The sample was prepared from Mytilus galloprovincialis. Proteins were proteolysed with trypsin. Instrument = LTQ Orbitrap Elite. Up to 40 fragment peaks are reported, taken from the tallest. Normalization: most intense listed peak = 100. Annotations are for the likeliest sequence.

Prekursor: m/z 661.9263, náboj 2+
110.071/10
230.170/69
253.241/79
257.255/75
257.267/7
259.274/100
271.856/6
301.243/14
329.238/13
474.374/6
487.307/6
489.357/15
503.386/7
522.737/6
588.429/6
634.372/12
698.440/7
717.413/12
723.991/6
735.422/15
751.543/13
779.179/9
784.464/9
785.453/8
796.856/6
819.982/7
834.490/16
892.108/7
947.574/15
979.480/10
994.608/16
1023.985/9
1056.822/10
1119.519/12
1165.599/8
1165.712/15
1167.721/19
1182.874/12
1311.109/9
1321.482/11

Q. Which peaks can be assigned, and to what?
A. 230.170 = whole tag, 301.243 = a1, 329.238 = b1, 487.307 = b3, 489.357 = y2, 588.429 = y3, 634.372 = b4, 717.413 = b5-H2O, 735.422 = b5, 834.490 = b6, 947.574 = b7, 994.608 = y7

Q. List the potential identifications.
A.
  [TMT6plex]-VSAFTVIK[TMT6plex] (confidence 99%)

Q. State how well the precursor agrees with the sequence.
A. Calculated m/z: 661.9260; error: +0.4 ppm.